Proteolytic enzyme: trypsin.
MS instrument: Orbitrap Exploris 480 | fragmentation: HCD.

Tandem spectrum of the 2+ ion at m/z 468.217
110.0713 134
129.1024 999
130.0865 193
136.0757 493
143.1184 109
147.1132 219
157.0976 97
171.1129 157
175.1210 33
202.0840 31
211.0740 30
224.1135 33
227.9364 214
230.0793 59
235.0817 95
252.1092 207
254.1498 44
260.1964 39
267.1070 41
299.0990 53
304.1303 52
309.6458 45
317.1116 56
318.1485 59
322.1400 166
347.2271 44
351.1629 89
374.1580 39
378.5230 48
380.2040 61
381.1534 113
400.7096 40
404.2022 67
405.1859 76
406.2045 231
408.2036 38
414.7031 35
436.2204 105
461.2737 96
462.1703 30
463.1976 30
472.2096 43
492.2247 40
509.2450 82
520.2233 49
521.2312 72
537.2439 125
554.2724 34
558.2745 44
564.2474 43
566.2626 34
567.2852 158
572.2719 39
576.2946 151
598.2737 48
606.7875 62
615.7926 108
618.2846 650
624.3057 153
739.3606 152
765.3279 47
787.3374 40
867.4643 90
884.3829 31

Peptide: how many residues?
9 amino acid residues.

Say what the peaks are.
175.1210 -> y1 +R; 406.2045 -> y4 +GSS; 521.2312 -> y5 +D; 618.2846 -> y6 +P; 309.6458 -> y6²⁺; 171.1129 -> b2 +GL; 318.1485 -> b3 +M[Oxidation]; 374.1580 -> y7-H2O²⁺; 254.1498 -> b3-CH4SO; 143.1184 -> a2; 436.2204 -> parent-CH4SO²⁺

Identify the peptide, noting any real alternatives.
GLM[Oxidation]PDGSSR
Match probability: 99%
Also possible: none close

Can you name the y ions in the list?
y1, y4, y5 and y6.

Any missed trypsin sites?
There are none.

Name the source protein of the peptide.
S-(hydroxymethyl)glutathione dehydrogenase (ADH5, G5AYP9, Heterocephalus glaber), residues 121 to 129 (shared; other genes: 1).

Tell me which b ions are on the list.
b2 and b3.